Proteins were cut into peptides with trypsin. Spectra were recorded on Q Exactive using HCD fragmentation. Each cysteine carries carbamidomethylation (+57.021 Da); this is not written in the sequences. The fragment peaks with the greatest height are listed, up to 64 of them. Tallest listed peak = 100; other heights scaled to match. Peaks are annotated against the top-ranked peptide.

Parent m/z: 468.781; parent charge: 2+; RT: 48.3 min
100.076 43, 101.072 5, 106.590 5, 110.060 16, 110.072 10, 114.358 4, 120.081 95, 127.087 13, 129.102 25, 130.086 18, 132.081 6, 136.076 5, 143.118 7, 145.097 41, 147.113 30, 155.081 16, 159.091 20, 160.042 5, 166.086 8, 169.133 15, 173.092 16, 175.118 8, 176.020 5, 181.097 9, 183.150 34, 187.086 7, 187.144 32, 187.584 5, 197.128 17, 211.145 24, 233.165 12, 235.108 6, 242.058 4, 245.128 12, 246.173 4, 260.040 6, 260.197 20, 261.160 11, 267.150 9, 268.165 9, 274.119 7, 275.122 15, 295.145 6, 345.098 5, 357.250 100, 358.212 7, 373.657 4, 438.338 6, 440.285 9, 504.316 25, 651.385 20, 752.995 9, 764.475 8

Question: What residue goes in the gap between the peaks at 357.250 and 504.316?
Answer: Gap of 147.066 observed, consistent with residue mass 147.068 for phenylalanine (F).

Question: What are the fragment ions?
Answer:
147.113: y1
260.197: y2
357.250: y3
504.316: y4
651.385: y5
764.475: y6
173.092: b2
129.102: y1-18
130.086: y1-17
155.081: b2-18
268.165: b3-18
145.097: a2
183.150: internal PL-28
211.145: internal PL
233.165: internal LF-28
245.128: internal FP
261.160: internal LF
267.150: internal FF-28
295.145: internal FF
358.212: internal FPL
120.081: imm(F)

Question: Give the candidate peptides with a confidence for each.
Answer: ATLFFPLK - 99%

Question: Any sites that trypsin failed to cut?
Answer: None.

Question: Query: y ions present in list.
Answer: y1, y2, y3, y4, y5 and y6.

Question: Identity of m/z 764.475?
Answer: It is y6 at m/z 764.475: the last 6 residues (LFFPLK), charge 1+.

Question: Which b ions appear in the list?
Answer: b2.